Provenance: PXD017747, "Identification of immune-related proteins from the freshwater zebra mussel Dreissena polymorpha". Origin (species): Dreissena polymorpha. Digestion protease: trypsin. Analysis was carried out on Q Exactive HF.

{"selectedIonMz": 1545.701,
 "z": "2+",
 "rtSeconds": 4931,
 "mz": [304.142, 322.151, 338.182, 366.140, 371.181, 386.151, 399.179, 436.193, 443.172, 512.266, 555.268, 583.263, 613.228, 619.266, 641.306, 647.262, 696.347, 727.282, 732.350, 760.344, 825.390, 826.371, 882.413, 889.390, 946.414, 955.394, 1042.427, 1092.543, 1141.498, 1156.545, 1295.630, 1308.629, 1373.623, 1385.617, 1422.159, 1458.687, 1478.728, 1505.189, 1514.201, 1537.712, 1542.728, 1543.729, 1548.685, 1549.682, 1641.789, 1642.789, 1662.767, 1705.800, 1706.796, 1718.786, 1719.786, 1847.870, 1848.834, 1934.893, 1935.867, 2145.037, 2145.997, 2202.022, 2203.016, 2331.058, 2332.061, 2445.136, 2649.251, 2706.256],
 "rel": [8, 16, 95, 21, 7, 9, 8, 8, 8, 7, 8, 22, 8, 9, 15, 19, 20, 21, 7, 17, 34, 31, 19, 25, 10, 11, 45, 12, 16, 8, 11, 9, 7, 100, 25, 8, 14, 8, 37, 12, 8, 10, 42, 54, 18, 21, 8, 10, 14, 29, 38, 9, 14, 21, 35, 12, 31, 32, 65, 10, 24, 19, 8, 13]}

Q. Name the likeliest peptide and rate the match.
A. TM(+15.99)HGGFLEGPISEGIYPFVSEVNC(+57.02)DYR 99%

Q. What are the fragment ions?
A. {"y11": 1385.617, "y2": 338.182, "y19 M+1": 2203.016, "y12 M+1": 1549.682, "y8": 1042.427, "y12": 1548.685, "y14 M+1": 1719.786, "b8-CH4SO": 825.390, "y19": 2202.022, "y14": 1718.786, "b8": 889.390, "y20 M+1": 2332.061, "b6-CH4SO": 583.263, "y5": 727.282, "b16-CH4SO M+1": 1642.789, "b7-CH4SO": 696.347, "b6": 647.262, "b9-CH4SO": 882.413, "b16-CH4SO": 1641.789, "b7": 760.344, "b3-CH4SO": 322.151, "y9": 1141.498, "b15-CH4SO": 1478.728, "b16 M+1": 1706.796, "b11-CH4SO": 1092.543, "y7": 955.394, "b9": 946.414, "b15 M+1": 1543.729, "y20": 2331.058, "b16": 1705.800, "b3": 386.151, "b13-CH4SO": 1308.629, "a6": 619.266, "b11": 1156.545, "int(HGGF)": 399.179, "b15": 1542.728, "b5-CH4SO": 436.193, "b4": 443.172, "a7": 732.350}

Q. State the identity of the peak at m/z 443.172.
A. m/z 443.172 is due to b4, that is, the first 4 residues (TMHG), charge 1+.

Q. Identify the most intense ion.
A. It is y11 at m/z 1385.617: the last 11 residues (PFVSEVNCDYR), charge 1+.

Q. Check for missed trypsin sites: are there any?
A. None present.

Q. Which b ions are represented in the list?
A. b3, b4, b6, b7, b8, b9, b11, b15 and b16.